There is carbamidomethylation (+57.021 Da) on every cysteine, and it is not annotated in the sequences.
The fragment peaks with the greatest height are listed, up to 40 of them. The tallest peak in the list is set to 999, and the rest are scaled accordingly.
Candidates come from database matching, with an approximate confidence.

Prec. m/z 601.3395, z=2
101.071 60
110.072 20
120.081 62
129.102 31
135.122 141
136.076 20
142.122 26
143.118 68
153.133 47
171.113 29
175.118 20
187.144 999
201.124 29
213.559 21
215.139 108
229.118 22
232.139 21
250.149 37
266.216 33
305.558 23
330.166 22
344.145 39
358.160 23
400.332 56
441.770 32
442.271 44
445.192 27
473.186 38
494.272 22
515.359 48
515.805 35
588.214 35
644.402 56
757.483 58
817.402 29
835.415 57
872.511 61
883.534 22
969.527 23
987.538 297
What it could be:
1. TIDDLEDK[Label:13C(6)]LK[Label:13C(6)] - near certain
Modifications: a heavy SILAC label on K8 and a heavy SILAC label on K10; Molecular formula: C39[13C]12H88N12O20; Bond coverage: 8 of 9; Observed mass: 1200.664 Da; Stretches of unproven order: T1-I2
Peak annotations:
101.071 60 ?
110.072 20 ?
120.081 62 ?
129.102 31 ?
135.122 141 y1-H2O
136.076 20 ?
142.122 26 ?
143.118 68 ?
153.133 47 y1
171.113 29 ?
175.118 20 ?
187.144 999 a2
201.124 29 ID-CO internal
213.559 21 ?
215.139 108 b2
229.118 22 ID internal
232.139 21 ?
250.149 37 DK[Label:13C(6)] internal
266.216 33 y2
305.558 23 ?
330.166 22 b3
344.145 39 IDD internal
358.160 23 DLE internal
400.332 56 y3
441.770 32 ?
442.271 44 ?
445.192 27 b4
473.186 38 DDLE internal
494.272 22 y8^2
515.359 48 y4
515.805 35 ?
588.214 35 ?
644.402 56 y5
757.483 58 y6
817.402 29 ?
835.415 57 ?
872.511 61 y7
883.534 22 ?
969.527 23 y8-H2O
987.538 297 y8

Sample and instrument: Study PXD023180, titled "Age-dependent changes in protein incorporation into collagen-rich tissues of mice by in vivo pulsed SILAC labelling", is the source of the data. The sample was taken from Mus musculus. The sample: treatment: pulsed SILAC heavy lysine diet. Proteolytic enzyme: trypsin. Tandem mass spectra were obtained by HCD.